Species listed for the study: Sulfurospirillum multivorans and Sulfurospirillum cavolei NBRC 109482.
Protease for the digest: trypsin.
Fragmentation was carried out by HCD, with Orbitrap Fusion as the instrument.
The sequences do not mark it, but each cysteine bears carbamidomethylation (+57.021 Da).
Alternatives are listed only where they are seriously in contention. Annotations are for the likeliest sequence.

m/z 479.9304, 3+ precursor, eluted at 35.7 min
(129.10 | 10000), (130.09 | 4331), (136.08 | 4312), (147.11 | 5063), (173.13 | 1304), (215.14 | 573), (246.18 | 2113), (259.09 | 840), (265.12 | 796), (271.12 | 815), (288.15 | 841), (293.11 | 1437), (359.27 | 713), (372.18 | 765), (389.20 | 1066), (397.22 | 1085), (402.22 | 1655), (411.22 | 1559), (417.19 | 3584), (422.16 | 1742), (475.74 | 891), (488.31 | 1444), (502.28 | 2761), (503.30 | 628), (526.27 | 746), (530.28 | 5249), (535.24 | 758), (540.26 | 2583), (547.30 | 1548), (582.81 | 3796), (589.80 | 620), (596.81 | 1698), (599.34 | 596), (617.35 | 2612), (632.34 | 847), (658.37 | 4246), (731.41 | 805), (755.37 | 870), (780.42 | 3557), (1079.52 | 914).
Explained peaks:
147.11  y1
246.18  y2
359.27  y3
488.31  y4
617.35  y5
780.42  y6
288.15  b2
417.19  b3
530.28  b4
658.37  b5
411.22  b6^2
475.74  b7^2
1079.52  b8
540.26  b8^2
596.81  b9^2
129.10  y1-18
130.09  y1-17
599.34  y5-18
271.12  b2-17
402.22  b6-18^2
389.20  a3
502.28  a4
259.09  internal EE
265.12  internal YE-28
293.11  internal YE
372.18  internal EEI
422.16  internal YEE
535.24  internal YEEI
136.08  imm(Y)
First choice: MREIKYEEIVK (prob. 99%)
Monoisotopic mass: 1436.7697 Da | Precursor mass error: -0.3 ppm | Neutral mass: 1436.769 Da